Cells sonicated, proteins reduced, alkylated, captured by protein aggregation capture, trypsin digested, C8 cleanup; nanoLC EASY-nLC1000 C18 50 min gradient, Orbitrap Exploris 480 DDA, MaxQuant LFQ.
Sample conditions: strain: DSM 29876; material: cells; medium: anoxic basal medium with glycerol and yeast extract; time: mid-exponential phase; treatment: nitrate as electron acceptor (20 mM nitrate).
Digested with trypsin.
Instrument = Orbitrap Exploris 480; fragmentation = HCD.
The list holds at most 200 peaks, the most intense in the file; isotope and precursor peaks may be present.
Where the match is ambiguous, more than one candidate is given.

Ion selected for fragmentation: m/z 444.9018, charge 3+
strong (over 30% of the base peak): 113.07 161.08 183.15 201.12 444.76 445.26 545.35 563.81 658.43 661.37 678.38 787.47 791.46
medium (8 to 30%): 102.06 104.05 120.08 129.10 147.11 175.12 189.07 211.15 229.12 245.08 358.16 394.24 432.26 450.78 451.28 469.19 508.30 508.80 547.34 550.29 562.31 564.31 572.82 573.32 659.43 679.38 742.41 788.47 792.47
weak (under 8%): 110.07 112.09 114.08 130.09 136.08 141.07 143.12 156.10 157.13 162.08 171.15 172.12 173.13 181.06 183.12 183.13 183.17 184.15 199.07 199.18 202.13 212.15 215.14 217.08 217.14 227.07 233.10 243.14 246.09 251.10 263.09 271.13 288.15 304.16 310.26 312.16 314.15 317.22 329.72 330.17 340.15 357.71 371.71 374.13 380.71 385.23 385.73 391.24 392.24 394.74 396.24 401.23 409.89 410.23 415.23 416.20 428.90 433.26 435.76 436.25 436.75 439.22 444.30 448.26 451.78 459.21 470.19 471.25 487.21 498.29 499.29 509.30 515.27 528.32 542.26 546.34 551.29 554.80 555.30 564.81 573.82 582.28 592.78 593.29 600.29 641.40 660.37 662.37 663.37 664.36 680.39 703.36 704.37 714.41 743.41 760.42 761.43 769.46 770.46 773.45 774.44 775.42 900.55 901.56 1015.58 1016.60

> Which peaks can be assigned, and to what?
imm. E: 102.06
imm. M: 104.05
imm. R-NH3: 112.09
a2: 161.08
a2 isotope: 162.08
y1: 175.12
b2: 189.07
y2: 304.16
y5(2+): 329.72
internal EDI-H2O: 340.15
internal EDI: 358.16
y6-H2O(2+): 385.23
y6-H2O(2+) isotope: 385.73
y6(2+): 394.24
y6(2+) isotope: 394.74
y3-NH3: 415.23
y3: 432.26
y3 isotope: 433.26
y7(2+): 450.78
y7(2+) isotope: 451.28
y7(2+) 2nd isotope: 451.78
internal EDIE: 487.21
y8(2+): 508.30
y8(2+) isotope: 508.80
y8(2+) 2nd isotope: 509.30
b9(2+): 515.27
y4-NH3: 528.32
y4: 545.35
y4 isotope: 546.34
y9-H2O(2+): 563.81
y9-H2O(2+) isotope: 564.31
y9-H2O(2+) 2nd isotope: 564.81
y9(2+): 572.82
y9(2+) isotope: 573.32
y9(2+) 2nd isotope: 573.82
y5-NH3: 641.40
y5: 658.43
y5 isotope: 659.43
y6-H2O: 769.46
y6-H2O isotope: 770.46
y6: 787.47
y6 isotope: 788.47
y7: 900.55
y7 isotope: 901.56
y8: 1015.58

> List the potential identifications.
GMEDIELIKER, very high, 99%
Apparently also in the isolation window: DIVNMGLK (2+), giving y1 147.11, b2 229.12, y3 317.22, y4 448.26, y5 562.31, y6 661.37